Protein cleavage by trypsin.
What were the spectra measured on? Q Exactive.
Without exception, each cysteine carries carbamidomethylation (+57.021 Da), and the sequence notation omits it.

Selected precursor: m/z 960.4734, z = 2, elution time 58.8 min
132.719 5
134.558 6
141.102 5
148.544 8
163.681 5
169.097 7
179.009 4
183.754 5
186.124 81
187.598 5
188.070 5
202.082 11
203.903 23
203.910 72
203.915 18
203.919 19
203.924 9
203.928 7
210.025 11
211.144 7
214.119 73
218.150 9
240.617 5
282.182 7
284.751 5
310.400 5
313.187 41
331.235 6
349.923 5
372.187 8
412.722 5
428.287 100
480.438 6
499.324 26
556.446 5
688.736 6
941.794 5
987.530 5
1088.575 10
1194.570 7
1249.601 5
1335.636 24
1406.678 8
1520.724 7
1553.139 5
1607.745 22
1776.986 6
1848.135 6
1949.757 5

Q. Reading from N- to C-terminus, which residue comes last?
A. Lysine, written K.

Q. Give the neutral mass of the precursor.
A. With 1.00728 as the proton mass, (m/z − 1.00728) × 2 = 1918.932 Da.

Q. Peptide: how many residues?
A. The peptide is 18 residues long.

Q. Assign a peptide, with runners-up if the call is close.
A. NVVSNASCTTNCLAPLAK (prob. 99%)

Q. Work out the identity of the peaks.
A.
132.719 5 ?
134.558 6 ?
141.102 5 int(AP-CO)
148.544 8 ?
163.681 5 ?
169.097 7 int(AP)
179.009 4 ?
183.754 5 ?
186.124 81 a2
187.598 5 ?
188.070 5 ?
202.082 11 int(SN)
203.903 23 ?
203.910 72 ?
203.915 18 ?
203.919 19 ?
203.924 9 ?
203.928 7 ?
210.025 11 ?
211.144 7 int(PL)
214.119 73 b2
218.150 9 y2
240.617 5 ?
282.182 7 int(LAP)
284.751 5 ?
310.400 5 ?
313.187 41 b3
331.235 6 y3
349.923 5 ?
372.187 8 int(VSNA)
412.722 5 ?
428.287 100 y4
480.438 6 ?
499.324 26 y5
556.446 5 ?
688.736 6 ?
941.794 5 ?
987.530 5 y9
1088.575 10 y10
1194.570 7 ?
1249.601 5 ?
1335.636 24 y12
1406.678 8 y13
1520.724 7 y14
1553.139 5 ?
1607.745 22 y15
1776.986 6 ?
1848.135 6 ?
1949.757 5 ?

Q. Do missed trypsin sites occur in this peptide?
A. Missed sites: 0.